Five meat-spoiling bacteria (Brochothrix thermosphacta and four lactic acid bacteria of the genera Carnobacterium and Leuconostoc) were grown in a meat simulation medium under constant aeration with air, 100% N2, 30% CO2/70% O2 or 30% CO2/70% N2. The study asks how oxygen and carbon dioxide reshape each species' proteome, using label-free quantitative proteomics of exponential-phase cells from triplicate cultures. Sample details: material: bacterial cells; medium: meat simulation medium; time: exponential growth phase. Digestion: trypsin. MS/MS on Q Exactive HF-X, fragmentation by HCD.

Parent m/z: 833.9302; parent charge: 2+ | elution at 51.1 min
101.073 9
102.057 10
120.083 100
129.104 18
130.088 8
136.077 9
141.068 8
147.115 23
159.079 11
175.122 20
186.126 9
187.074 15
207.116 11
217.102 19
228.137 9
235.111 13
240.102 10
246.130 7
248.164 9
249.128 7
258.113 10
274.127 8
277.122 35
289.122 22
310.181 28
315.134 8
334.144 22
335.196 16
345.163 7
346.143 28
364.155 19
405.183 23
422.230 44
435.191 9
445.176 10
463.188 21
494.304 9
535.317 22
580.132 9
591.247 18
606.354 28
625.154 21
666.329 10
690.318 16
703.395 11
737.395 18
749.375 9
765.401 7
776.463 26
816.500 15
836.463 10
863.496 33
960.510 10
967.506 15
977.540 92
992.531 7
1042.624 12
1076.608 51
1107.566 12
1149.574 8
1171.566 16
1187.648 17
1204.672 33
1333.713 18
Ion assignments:
ion	m/z
y1+	147.12
y2+	248.16
y3+	335.20
y4+	422.23
y5+	535.32
y6+	606.35
y8+	776.46
y9+	863.50
y10+	977.54
y11+	1076.61
y12+	1204.67
y13+	1333.71
b2+	187.07
b3+	334.14
b4+	463.19
b5+	591.25
b6+	690.32
y1-H2O+	129.10
y1-NH3+	130.09
y10-NH3+	960.51
y12-NH3+	1187.65
b4-H2O+	445.18
a2+	159.08
a4+	435.19
QV internal	228.14
EQ-H2O internal	240.10
FE-CO internal	249.13
EQ internal	258.11
FE internal	277.12
FEQ internal	405.18
Q immonium	101.07
E immonium	102.06
F immonium	120.08
Rank 1: N(+0.98)AFEQVNSGLALSSTK
Est. probability: 99%
Modified residues: deamidation on N1 | Theoretical neutral mass: 1665.8210 Da | Precursor mass error: +14.9 ppm | Intensity explained: 66% | Precursor neutral mass: 1665.846 Da | Residues whose order the peaks leave open: N1-A2, G9-L10